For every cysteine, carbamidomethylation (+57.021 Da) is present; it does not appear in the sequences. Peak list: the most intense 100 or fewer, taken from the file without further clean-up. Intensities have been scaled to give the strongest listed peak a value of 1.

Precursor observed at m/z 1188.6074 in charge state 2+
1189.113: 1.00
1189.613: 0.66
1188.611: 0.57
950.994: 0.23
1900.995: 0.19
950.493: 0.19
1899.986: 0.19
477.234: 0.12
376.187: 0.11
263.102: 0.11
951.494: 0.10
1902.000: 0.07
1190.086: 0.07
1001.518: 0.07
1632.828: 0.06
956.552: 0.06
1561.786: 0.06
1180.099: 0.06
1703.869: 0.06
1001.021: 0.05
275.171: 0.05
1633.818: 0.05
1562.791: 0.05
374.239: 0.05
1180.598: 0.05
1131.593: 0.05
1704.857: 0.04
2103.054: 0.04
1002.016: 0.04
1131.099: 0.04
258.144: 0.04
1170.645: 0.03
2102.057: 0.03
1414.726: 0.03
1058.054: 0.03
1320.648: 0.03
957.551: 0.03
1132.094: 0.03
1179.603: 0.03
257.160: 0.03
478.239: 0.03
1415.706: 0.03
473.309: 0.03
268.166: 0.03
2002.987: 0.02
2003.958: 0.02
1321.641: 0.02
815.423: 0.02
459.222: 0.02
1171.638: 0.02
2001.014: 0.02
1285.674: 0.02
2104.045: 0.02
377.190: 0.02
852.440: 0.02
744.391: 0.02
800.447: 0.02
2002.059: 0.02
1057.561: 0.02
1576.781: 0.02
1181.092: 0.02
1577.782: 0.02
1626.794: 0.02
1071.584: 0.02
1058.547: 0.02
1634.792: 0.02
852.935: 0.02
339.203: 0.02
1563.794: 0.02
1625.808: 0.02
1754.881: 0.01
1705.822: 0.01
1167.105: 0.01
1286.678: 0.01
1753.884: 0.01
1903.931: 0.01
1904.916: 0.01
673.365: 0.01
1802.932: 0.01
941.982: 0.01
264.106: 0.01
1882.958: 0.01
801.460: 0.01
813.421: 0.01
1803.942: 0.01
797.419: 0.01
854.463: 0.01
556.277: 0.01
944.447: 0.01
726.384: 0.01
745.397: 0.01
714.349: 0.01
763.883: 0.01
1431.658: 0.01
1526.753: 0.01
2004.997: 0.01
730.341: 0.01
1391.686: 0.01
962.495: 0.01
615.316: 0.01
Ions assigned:
y2	275.171
y3	374.239
y4	473.309
y7	800.447
y8	956.552
y9	1071.584
y10	1170.645
y11	1285.674
y12	1414.726
y13	1561.786
y14	1632.828
y15	1703.869
y15^2	852.440
y16	1802.932
y17	1899.986
y17^2	950.493
y18	2001.014
y18^2	1001.021
y19^2	1057.561
y20^2	1131.099
b2	263.102
b3	376.187
b4	477.234
b6	673.365
b7	744.391
b8	815.423
b9	962.495
b14	1576.781
b17	1903.931
b18	2002.987
b19	2102.057
y2-18	257.160
y2-17	258.144
y17-17	1882.958
y17-17^2	941.982
b4-18	459.222
b5-18	556.277
b7-18	726.384
b8-18	797.419
p-18^2	1179.603
p-17^2	1180.099
p^2	1188.611
internal PVA	268.166
internal PVAA	339.203
internal PVAAFE	615.316
b2 13C	264.106
b3 13C	377.190
b4 13C	478.239
b7 13C	745.397
y15^2 13C	852.935
y17^2 13C	950.994
y17^2 13C2	951.494
y8 13C	957.551
y18^2 13C	1001.518
y18^2 13C2	1002.016
y19^2 13C	1058.054
y19^2 13C2	1058.547
y20^2 13C	1131.593
y20^2 13C2	1132.094
y10 13C	1171.638
p-17^2 13C	1180.598
p-17^2 13C2	1181.092
p^2 13C	1189.113
p^2 13C2	1189.613
y11 13C	1286.678
y13 13C	1562.791
y13 13C2	1563.794
b14 13C	1577.782
y14 13C	1633.818
y16 13C	1803.942
y17 13C	1900.995
y17 13C2	1902.000
b19 13C	2103.054
b19 13C2	2104.045
Top hit: DFLTPVAAFEDVDRPTEVVQK
Assignment confidence: 0.99
Modifications: none
Monoisotopic mass: 2375.2009 Da
Precursor mass error: -0.3 ppm
Share of listed intensity explained: 92%
Protein's organism: Myxococcus xanthus
Neutral mass: 2375.200 Da

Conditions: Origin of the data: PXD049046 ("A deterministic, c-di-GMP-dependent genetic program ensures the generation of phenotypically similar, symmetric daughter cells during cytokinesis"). Source organism: Myxococcus xanthus. The sample: material: cells; treatment: biotin 100 µM and cephalexin 35 µg/ml; time: 4 h; medium: 1% CTT liquid medium; extract: streptavidin enrichment of biotinylated proteins, on-bead tryptic digest. Protein cleavage by trypsin. Recorded with HCD fragmentation (instrument: Orbitrap Exploris 480).